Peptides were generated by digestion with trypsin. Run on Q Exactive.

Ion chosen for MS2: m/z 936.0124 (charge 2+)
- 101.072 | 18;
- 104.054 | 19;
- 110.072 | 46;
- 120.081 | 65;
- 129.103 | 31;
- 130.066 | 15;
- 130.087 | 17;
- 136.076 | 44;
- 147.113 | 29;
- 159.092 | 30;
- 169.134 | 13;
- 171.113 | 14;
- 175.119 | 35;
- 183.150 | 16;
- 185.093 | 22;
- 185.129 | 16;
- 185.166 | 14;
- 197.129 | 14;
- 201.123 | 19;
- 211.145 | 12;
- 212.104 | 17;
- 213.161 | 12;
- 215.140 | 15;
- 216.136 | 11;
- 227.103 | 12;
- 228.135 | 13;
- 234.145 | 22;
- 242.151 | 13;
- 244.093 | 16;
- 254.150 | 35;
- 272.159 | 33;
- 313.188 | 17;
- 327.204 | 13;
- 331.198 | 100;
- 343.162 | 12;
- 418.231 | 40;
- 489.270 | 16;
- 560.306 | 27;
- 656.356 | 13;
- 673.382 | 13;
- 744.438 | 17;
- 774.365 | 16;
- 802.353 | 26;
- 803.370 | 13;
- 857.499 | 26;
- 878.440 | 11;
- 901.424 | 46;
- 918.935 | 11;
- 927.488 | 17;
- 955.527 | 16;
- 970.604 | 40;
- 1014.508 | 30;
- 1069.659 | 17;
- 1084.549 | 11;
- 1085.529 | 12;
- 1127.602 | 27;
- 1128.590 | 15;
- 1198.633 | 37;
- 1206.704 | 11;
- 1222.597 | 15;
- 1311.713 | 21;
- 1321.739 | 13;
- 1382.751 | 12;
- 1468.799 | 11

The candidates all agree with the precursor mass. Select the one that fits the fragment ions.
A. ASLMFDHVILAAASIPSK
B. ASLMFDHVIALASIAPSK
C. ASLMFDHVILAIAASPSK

C

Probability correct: 99%
Identified fragments: {"y3": 331.198, "immonium F": 120.081, "immonium H": 110.072, "b8": 901.424, "y10": 970.604, "y4": 418.231, "b11": 1198.633, "b3-H2O": 254.150, "b3": 272.159, "y1-H2O": 129.103, "b9": 1014.508, "y1": 147.113, "b10": 1127.602, "y6": 560.306, "b7": 802.353, "y9": 857.499, "y2": 234.145, "SP internal": 185.093, "b12": 1311.713, "immonium M": 104.054, "SL internal": 201.123, "y8": 744.438, "y3-H2O": 313.188, "y11": 1069.659, "prec-NH3^2+": 927.488, "y1-NH3": 130.087, "LA internal": 185.129, "a7": 774.365, "y5": 489.270, "VI-CO internal": 185.166, "b12^2+": 656.356, "AIAA internal": 327.204, "y7": 673.382, "y13": 1321.739, "ASPS internal": 343.162, "VI internal": 213.161, "b13": 1382.751, "y2-H2O": 216.136, "y14": 1468.799, "y12": 1206.704}